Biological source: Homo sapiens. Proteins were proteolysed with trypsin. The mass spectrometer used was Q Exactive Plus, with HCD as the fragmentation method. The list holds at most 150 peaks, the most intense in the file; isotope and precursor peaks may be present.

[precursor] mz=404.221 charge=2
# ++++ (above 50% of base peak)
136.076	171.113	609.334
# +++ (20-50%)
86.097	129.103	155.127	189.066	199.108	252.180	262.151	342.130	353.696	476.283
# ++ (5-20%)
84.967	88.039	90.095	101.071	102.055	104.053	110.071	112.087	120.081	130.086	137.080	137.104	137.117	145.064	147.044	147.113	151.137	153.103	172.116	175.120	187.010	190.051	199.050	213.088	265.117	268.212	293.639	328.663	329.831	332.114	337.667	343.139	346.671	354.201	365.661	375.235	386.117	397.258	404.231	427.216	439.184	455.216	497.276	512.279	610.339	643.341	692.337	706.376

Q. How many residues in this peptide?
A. A total of 7 residues.

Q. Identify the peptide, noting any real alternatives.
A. TPPDEIK(+8.01)
Match probability: 0.99

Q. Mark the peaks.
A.
ion	m/z
imm L/I	86.097
imm D	88.039
imm E	102.055
y1-H2O	137.117
y1	155.127
a2	171.113
a2 M+1	172.116
b2	199.108
y2	268.212
internal PDE	342.130
y6++	353.696
y6++ M+1	354.201
y3	397.258
internal PPDE	439.184
internal PDEI	455.216
y4	512.279
y5	609.334
y5 M+1	610.339
y6	706.376